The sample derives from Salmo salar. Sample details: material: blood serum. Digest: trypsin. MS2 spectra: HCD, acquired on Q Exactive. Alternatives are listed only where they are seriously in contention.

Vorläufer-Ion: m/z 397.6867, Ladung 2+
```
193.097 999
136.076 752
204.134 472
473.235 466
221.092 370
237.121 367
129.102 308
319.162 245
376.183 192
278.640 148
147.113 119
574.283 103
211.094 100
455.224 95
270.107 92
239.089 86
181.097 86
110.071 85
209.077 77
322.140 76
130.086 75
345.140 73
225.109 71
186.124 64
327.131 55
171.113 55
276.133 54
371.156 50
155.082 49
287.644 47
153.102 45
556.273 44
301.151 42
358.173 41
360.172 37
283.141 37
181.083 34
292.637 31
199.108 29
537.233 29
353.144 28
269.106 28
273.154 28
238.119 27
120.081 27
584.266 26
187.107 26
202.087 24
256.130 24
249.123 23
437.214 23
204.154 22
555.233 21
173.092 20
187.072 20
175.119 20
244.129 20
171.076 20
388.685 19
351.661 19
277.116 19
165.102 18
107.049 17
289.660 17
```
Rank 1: GYTPGN[Deamidated]GK
Assignment confidence: 99%
Close rivals: n/a
Mods: deamidation on N6 | Elemental formula: C34H51N9O13 | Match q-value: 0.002 | Order not fixed by the main ion series: G1-Y2
Marked peaks: 193.097: a2, 136.076: immonium Y, 204.134: y2, 473.235: y5, 221.092: b2, 237.121: y5^2, 129.102: y1-H2O, 319.162: y3, 376.183: y4, 278.640: y6-H2O^2, 147.113: y1, 574.283: y6, 270.107: int PGN[Deamidated], 181.097: int TP-H2O, 322.140: b3, 130.086: y1-NH3, 186.124: y2-H2O, 327.131: int PGN[Deamidated]G, 171.113: int TP-CO, 371.156: int TPGN[Deamidated], 155.082: int PG, 287.644: y6^2, 556.273: y6-H2O, 301.151: y3-H2O, 358.173: y4-H2O, 360.172: y7-H2O^2, 199.108: int TP, 238.119: int TPG-H2O, 187.107: y2-NH3, 256.130: int TPG, 388.685: prec-H2O^2